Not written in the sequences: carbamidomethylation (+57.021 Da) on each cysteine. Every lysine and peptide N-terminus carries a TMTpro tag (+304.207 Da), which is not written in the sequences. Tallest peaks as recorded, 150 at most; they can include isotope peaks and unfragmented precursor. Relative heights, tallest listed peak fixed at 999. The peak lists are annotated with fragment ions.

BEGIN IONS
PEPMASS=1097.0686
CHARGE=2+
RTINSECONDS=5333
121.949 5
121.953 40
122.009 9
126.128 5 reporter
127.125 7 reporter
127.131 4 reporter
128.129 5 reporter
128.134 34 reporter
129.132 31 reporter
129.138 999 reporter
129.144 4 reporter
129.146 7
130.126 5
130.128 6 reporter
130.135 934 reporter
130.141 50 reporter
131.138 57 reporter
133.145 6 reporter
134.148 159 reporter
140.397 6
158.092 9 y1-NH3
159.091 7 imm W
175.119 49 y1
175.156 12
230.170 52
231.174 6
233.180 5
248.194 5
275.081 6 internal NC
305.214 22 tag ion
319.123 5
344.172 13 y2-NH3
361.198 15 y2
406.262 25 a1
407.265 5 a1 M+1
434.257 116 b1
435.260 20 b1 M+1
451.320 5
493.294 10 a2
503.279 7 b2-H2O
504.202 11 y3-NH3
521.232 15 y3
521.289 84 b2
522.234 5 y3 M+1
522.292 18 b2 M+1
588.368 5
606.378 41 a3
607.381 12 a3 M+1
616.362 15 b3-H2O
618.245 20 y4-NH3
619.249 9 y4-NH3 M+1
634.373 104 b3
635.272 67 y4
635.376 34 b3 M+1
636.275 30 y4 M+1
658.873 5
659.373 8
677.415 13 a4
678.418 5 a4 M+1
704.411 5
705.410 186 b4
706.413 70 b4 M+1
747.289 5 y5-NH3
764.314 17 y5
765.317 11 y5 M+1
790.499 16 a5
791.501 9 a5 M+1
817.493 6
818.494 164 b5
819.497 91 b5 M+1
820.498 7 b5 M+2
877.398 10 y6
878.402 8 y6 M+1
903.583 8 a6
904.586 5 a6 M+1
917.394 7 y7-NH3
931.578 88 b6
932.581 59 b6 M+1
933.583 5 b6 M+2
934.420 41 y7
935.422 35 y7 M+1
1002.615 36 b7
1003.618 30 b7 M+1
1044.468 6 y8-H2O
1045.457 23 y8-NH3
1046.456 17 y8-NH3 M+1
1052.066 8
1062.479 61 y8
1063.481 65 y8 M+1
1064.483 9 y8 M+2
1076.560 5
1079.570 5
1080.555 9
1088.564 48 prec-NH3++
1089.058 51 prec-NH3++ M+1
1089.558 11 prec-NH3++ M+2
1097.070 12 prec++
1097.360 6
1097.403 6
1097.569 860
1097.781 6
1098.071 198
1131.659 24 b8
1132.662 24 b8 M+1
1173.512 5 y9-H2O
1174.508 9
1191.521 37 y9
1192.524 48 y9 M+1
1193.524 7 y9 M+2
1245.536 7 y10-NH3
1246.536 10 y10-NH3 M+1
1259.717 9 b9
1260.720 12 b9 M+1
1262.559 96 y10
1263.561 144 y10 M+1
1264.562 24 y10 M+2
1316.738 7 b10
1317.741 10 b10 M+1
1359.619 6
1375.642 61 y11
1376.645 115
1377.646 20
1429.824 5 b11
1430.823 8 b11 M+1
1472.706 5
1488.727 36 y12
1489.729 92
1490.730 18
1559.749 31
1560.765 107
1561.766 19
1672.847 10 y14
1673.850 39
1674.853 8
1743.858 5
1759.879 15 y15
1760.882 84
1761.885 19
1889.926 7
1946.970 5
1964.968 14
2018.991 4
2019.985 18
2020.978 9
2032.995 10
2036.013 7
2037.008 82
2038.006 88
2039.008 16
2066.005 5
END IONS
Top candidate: ESLALIAEQGLENCWR
Certainty: 0.99
Formula: C89[13C]7H154N24[15N]2O30S
Calculated monoisotopic mass: 2192.1220 Da
Error: +0.3 ppm
Matched intensity: 70%
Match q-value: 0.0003
Protein match: Alanine--glyoxylate aminotransferase (Agxt, O35423)
Organism: Mus musculus
Measured neutral mass: 2192.123 Da
Residues the ladder does not order: none

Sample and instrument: Organisms in this study: Acyrthosiphon pisum and Mus musculus. Digestion protease: trypsin. Note that fragmentation was by HCD.